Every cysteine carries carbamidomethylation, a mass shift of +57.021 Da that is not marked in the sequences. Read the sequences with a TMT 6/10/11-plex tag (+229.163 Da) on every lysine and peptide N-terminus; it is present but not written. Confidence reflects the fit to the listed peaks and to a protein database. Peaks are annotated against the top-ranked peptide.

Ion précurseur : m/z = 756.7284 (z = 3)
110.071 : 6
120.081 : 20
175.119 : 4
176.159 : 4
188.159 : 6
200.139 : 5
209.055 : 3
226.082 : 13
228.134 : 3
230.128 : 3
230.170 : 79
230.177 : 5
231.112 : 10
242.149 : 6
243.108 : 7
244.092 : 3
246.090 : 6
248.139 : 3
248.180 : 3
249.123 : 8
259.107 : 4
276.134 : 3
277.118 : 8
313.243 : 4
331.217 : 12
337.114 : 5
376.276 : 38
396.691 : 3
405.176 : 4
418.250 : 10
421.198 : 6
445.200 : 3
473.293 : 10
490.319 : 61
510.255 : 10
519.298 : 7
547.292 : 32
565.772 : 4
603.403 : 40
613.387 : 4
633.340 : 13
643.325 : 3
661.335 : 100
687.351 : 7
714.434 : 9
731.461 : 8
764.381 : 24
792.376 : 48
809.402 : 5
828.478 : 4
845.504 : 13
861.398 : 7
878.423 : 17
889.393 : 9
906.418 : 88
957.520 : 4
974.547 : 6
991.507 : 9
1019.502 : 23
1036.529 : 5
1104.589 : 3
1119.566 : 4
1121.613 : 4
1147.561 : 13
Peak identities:
  120.081 imm F
  200.139 internal NL-CO
  226.082 internal EN-H2O
  228.134 internal NL
  230.170 whole tag
  242.149 internal LQ
  243.108 internal NQ
  244.092 internal EN
  246.090 internal NM
  248.139 internal QF-CO
  249.123 internal FE-CO
  259.107 internal FE-H2O
  276.134 internal QF
  277.118 internal FE
  331.217 b1
  376.276 y1
  405.176 internal QFE
  418.250 b2
  473.293 y2-NH3
  490.319 y2
  519.298 a3
  547.292 b3
  603.403 y3
  633.340 a4
  643.325 b4-H2O
  661.335 b4
  714.434 y4-NH3
  731.461 y4
  764.381 a5
  792.376 b5
  828.478 y5-NH3
  845.504 y5
  878.423 a6
  889.393 b6-NH3
  906.418 b6
  957.520 y6-NH3
  974.547 y6
  991.507 a7
  1019.502 b7
  1104.589 y7-NH3
  1119.566 a8
  1121.613 y7
  1147.561 b8
Hits:
  TSENMNLQFENQLNK (0.99)
Chemical formula: C91[13C]8H160N24[15N]2O32S
Theoretical neutral mass: 2267.1622 Da
Matched intensity: 88%
Bonds covered: 14 of 14
From protein: Cell division cycle and apoptosis regulator protein 1 (CCAR1, A0A0B8RTV6)
Residues: 1099-1113
Species: Sus scrofa

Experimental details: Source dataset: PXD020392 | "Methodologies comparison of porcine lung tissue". Sample from Sus scrofa domesticus. Sample details: material: lung tissue; tmt mix: control and hydrogen sulfide inhalation lung samples; fraction: fraction 4. Proteins were subjected to digestion with trypsin. MS2 spectra: HCD, acquired on Orbitrap Fusion Lumos.